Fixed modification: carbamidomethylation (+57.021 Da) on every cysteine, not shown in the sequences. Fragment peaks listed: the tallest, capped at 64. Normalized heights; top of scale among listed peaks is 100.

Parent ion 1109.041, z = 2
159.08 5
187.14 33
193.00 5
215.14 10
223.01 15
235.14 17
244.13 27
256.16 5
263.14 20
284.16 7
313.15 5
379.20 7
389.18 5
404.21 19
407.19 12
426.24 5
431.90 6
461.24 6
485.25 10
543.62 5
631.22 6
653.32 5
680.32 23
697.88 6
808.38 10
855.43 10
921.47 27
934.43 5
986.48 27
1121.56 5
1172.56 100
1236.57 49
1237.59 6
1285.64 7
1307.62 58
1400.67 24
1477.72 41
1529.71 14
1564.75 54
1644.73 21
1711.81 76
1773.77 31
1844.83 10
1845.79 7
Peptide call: VYSGVFSGLADEALQEFAGEK [0.99]
Modifications: none | Chemical formula: C100H149N23O34 | Monoisotopic mass: 2216.0637 Da | Explained intensity: 53% | Cleavages seen: 11 of 20 | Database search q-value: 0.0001 | Observed mass: 2216.067 Da | Order not shown by the fragments: V1-Y2, S3-G4, G8-L9, D11-A13, E16-F17, A18-K21
Fragment ions: 404.21 y4 | 680.32 y6 | 808.38 y7 | 921.47 y8 | 1236.57 y11 | 1307.62 y12 | 1477.72 y14 | 1564.75 y15 | 1711.81 y16 | 263.14 b2 | 407.19 b4 | 653.32 b6 | 389.18 b4-H2O | 235.14 a2 | 379.20 a4 | 244.13 int SGV

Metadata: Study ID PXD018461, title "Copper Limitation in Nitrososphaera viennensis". Species sampled: Nitrososphaera viennensis EN76. Sample details: strain: EN76; material: cells; treatment: copper limitation (TETA chelator); time: 13 days; extract: TRIzol protein extract. The enzyme used for digestion was trypsin. Data acquired on Q Exactive Plus. Fragment peaks have been charge-reduced to 1+ wherever their charge could be determined.